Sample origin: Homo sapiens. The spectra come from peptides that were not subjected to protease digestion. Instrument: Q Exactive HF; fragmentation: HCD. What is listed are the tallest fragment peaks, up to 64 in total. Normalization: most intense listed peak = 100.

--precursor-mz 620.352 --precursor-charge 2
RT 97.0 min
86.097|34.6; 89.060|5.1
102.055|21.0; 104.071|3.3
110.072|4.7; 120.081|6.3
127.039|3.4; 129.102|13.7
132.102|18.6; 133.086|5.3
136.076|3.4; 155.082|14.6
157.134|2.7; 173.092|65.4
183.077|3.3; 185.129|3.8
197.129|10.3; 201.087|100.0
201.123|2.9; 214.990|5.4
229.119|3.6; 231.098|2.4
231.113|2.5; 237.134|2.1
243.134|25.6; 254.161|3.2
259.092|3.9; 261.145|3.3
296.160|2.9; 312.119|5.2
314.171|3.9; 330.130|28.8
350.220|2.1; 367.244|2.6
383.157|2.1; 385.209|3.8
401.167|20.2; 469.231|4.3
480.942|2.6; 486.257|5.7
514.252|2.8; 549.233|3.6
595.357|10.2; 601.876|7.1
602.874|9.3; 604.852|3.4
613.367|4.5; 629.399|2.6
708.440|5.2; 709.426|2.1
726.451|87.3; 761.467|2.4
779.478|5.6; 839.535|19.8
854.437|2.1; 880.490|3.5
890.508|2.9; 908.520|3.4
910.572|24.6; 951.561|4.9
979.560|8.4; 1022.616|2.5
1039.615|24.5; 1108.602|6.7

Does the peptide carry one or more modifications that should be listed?
No modification to report.

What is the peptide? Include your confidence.
AEEALPRIVEL, 99%

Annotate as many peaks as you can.
201.09 b2; 726.45 y6; 173.09 a2; 86.10 immonium L/I; 330.13 b3; 243.13 y2-H2O; 910.57 y8; 1039.62 y9; 102.06 immonium E; 401.17 b4; 839.54 y7; 132.10 y1; 595.36 int(PRIVE); 979.56 b9; 1108.60 b10; 486.26 a5; 312.12 b3-H2O; 708.44 y6-H2O; 951.56 a9; 314.17 int(EAL); 259.09 int(EE); 185.13 int(AL); 229.12 int(VE); 880.49 b8; 183.08 b2-H2O; 261.15 y2; 254.16 int(PR); 296.16 int(EAL-H2O); 201.12 int(VE-CO); 514.25 b5; 157.13 int(AL-CO); 629.40 y5; 367.24 int(LPR); 231.10 int(EE-CO); 383.16 b4-H2O; 709.43 y6-NH3

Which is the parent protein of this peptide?
Glycerol-3-phosphate dehydrogenase, mitochondrial (GPD2, P43304), residues 566 to 576.

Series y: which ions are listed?
y1, y2, y5, y6, y7, y8 and y9.

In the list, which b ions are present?
b2, b3, b4, b5, b8, b9 and b10.

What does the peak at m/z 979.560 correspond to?
Peak at m/z 979.560, assigned b9: the first 9 residues (AEEALPRIV), charge 1+.